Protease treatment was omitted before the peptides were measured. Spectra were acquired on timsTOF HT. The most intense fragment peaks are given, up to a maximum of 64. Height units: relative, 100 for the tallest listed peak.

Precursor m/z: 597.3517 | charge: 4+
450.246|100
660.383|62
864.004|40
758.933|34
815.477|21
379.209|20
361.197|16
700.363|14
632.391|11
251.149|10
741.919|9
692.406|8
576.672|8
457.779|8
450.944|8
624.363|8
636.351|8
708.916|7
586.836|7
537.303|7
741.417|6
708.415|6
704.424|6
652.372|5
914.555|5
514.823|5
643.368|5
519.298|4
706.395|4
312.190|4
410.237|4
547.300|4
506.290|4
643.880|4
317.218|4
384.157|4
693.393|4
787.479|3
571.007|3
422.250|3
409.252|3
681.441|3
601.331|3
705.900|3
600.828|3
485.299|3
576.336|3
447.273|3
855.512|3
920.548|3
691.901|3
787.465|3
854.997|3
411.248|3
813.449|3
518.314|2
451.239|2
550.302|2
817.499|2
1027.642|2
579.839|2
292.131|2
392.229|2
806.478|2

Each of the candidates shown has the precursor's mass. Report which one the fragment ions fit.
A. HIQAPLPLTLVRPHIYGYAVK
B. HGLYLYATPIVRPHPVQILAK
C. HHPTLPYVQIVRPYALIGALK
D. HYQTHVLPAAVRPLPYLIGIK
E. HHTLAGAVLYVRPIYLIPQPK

Answer: A (HIQAPLPLTLVRPHIYGYAVK). b and y ions matched: 18 for A, 1 for B, 1 for C, 1 for D and 0 for E.

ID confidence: very strong, 99%
Peak annotations:
y3 +AVK: 317.218
y5 +GY: 537.303
y6 +Y: 700.363
y7 +I: 813.449
y12++: 708.415
y13++ +T: 758.933
y13+++: 506.290
y14++ +L: 815.477
y15++ +P: 864.004
y15+++: 576.336
y16++ +L: 920.548
b2 +HI: 251.149
b3 +Q: 379.209
b4 +A: 450.246
b5 +P: 547.300
b6 +L: 660.383
b12+++: 447.273
b14++ +PH: 787.465
y14-H2O++: 806.478
y15-H2O++: 854.997
b3-H2O: 361.197
a4: 422.250
a6: 632.391
internal GYA: 292.131
internal PLT: 312.190
internal YGY: 384.157
internal IQAP: 410.237
y12++ M+1: 708.916